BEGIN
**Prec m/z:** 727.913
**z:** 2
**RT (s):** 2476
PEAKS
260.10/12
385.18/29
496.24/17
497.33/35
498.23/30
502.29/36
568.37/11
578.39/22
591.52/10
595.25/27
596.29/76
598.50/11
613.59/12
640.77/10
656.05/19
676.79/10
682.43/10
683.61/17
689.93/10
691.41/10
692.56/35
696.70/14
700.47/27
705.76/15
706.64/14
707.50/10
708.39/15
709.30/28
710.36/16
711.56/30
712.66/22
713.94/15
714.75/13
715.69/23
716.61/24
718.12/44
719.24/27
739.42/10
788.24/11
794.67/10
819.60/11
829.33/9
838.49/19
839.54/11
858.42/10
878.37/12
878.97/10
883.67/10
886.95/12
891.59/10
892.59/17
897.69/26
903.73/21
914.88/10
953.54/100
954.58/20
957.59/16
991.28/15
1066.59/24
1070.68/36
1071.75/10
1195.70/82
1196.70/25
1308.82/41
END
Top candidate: RLDLPSGVDIEIK
Confidence: 99%
PTMs: none; Bonds covered: 10 of 12; Source protein: Small ribosomal subunit protein uS10 (rpsJ, P21471); Position in protein: 89-101; Species: Bacillus subtilis; Observed mass: 1453.811 Da
Annotated peaks:
m/z 260.10: y2
m/z 502.29: y4
m/z 716.61: y6
m/z 957.59: y9
m/z 1070.68: y10
m/z 385.18: b3
m/z 595.25: b5
m/z 682.43: b6
m/z 739.42: b7
m/z 838.49: b8
m/z 953.54: b9
m/z 1066.59: b10
m/z 1195.70: b11
m/z 1308.82: b12
m/z 578.39: b5-NH3
m/z 839.54: b8 M+1
m/z 954.58: b9 M+1
m/z 1071.75: y10 M+1
m/z 1196.70: b11 M+1

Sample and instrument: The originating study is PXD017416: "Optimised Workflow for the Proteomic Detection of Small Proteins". The sample was prepared from Bacillus subtilis subsp. subtilis str. 168. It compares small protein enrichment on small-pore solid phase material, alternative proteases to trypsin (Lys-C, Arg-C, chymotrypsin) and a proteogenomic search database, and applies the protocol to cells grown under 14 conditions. Recorded for this sample: strain: 168 trp+; material: cells (intracellular proteins); extract: Lys-C digest; method: LTQ Orbitrap Elite, CID. Digestion enzyme: trypsin. Ion dissociation was performed by CID. Low-resolution MS/MS; allow 0.5 m/z on fragment masses.